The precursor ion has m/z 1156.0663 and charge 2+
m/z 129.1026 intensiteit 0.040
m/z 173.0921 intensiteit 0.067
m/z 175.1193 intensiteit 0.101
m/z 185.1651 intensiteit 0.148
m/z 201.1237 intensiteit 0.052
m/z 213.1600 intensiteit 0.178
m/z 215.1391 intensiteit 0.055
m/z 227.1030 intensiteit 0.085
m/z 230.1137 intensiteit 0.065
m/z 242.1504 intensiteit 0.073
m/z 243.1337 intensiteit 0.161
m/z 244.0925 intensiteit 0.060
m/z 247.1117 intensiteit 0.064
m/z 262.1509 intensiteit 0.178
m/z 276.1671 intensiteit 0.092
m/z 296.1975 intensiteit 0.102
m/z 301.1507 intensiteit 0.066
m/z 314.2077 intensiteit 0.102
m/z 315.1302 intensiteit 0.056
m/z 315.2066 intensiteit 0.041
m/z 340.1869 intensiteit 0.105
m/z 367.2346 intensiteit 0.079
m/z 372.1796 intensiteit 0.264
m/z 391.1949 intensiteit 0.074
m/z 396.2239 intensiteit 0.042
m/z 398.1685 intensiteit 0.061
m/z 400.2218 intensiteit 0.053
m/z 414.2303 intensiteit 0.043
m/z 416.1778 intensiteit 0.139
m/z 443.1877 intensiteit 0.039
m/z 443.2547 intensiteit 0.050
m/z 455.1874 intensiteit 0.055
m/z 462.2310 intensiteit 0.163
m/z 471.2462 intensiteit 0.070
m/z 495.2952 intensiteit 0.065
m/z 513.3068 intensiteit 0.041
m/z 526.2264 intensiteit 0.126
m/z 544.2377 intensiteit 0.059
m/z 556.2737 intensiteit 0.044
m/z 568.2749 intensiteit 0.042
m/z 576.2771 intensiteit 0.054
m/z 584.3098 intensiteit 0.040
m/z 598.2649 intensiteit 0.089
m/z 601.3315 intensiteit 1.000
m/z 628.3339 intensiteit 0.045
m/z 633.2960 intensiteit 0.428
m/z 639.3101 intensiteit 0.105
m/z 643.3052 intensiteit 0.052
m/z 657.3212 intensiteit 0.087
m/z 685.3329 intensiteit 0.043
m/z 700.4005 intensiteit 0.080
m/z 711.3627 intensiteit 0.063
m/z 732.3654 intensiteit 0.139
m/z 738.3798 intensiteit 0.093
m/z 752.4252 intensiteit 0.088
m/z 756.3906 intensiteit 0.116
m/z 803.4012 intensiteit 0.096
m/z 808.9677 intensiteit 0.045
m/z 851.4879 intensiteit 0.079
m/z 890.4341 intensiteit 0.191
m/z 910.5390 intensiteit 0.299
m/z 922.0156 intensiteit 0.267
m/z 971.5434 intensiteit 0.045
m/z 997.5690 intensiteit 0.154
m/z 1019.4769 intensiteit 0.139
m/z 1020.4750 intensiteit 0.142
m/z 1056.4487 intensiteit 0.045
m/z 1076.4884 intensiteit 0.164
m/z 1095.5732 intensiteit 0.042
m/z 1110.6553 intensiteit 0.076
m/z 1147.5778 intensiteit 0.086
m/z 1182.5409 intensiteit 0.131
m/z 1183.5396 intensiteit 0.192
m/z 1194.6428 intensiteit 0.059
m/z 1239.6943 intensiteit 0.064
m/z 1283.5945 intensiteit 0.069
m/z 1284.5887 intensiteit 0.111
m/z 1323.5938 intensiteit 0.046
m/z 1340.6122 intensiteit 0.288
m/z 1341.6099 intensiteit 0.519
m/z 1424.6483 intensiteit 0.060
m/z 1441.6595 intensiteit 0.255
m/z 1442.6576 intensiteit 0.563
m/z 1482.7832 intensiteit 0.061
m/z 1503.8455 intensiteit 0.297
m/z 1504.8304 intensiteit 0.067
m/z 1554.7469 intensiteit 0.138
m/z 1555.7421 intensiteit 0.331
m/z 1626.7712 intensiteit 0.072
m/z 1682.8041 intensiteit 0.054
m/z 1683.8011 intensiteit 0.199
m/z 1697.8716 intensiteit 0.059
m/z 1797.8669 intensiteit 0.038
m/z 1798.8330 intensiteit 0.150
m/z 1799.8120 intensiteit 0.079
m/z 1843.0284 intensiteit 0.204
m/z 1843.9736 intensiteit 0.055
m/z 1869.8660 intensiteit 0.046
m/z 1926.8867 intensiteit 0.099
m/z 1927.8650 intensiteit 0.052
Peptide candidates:
  [-17.0265]-QLM[+15.9949]NQSQNEELSPLVPVETR [secure, 99%]
PTMs: cyclisation to pyroglutamate on the N-terminus and oxidation on M3 | Elemental formula: C97H159N27O36S | Monoisotopic mass: 2310.1162 Da | Mass error: +0.8 ppm | Bonds covered: 10 of 19 | Observed mass: 2310.118 Da
Interpreted peaks: 175.1193 [y1], 276.1671 [y2], 584.3098 [y5-NH3], 601.3315 [y5], 700.4005 [y6], 910.5390 [y8], 997.5690 [y9], 1110.6553 [y10], 1239.6943 [y11], 1482.7832 [y13], 1697.8716 [y15]

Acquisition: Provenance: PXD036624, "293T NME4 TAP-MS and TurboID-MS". Sample: Homo sapiens. The sample: strain: HEK293T; material: cells; treatment: bait: NME4. The peptides result from digestion with trypsin. Instrument: Q Exactive HF (fragmentation by HCD).